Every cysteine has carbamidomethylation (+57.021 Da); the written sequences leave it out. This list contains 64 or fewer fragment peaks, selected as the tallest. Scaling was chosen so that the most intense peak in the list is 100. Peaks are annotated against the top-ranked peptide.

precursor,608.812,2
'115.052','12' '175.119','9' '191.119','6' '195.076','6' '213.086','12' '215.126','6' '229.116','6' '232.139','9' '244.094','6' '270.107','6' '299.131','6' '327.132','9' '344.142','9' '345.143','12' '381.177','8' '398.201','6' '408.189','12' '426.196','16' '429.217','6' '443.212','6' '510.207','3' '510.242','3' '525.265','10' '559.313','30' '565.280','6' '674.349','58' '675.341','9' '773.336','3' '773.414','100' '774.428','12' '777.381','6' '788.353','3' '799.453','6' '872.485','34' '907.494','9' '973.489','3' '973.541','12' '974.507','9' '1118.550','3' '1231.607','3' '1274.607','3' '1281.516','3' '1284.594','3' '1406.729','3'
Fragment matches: 115.05 is b2, 175.12 is y1, 232.14 is y2, 244.09 is b3, 327.13 is b4-H2O, 345.14 is b4, 426.20 is b5-H2O, 443.21 is int. VVDE, 525.27 is b6-H2O, 559.31 is y5, 674.35 is y6, 773.41 is y7, 872.49 is y8, 973.54 is y9
Ranked matches:
* GGETVVDEVVGR - 99%
Modified residues: none; Chemical formula: C50H85N15O20; Calculated monoisotopic mass: 1215.6095 Da; Share of listed intensity explained: 64%; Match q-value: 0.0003; From protein: Translocase of chloroplast 159, chloroplastic-like (LOC101501712, A0A1S2YFW9); Taxon: Cicer arietinum; Order not fixed by the main ion series: E8-V10

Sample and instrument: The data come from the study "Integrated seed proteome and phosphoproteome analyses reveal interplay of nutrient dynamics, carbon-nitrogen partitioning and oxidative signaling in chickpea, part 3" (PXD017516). Origin (species): Cicer arietinum. The digestion used trypsin. Note that the instrument was TripleTOF 6600.